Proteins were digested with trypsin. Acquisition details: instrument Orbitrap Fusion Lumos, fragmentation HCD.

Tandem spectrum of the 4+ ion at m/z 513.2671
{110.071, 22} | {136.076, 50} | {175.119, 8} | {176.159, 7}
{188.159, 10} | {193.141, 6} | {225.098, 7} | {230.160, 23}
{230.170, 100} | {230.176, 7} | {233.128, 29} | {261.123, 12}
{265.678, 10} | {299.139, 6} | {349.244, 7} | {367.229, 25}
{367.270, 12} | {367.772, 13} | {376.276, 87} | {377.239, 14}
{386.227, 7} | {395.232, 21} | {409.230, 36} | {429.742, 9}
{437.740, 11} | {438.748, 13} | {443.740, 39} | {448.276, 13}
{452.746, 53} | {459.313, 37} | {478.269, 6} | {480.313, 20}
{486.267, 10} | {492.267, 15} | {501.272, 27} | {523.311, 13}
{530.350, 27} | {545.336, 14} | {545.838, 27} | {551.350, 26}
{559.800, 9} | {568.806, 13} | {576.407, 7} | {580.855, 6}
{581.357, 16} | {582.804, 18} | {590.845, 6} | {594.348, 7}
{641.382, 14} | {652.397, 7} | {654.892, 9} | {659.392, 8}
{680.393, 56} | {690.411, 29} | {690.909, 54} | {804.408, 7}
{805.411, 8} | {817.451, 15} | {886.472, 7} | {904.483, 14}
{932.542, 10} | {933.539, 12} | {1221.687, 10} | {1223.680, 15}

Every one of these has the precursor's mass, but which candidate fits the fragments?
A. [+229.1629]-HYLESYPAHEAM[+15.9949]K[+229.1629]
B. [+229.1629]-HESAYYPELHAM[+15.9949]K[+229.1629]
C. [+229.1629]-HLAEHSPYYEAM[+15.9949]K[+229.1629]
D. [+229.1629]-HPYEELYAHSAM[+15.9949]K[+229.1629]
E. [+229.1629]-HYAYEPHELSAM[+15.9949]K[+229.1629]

C; [+229.1629]-HLAEHSPYYEAM[+15.9949]K[+229.1629]. Matched b and y ion counts: 4 for A, 4 for B, 13 for C, 4 for D and 4 for E.

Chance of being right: 99%
Fragment assignments: 230.170 [cleaved tag], 376.276 [y1], 680.393 [b4], 452.746 [b6^2+], 136.076 [imm Y], 443.740 [b6-18^2+], 459.313 [y2-64], 409.230 [b5^2+], 233.128 [int PY-28], 501.272 [b7^2+], 530.350 [y3-64], 551.350 [b3], 367.229 [b1], 110.071 [imm H], 480.313 [b2], 582.804 [b8^2+], 817.451 [b5], 492.267 [b7-18^2+], 904.483 [b6], 523.311 [y2], 261.123 [int PY], 659.392 [y4-64], 225.098 [int HS], 652.397 [a4], 594.348 [y3], 886.472 [b6-18]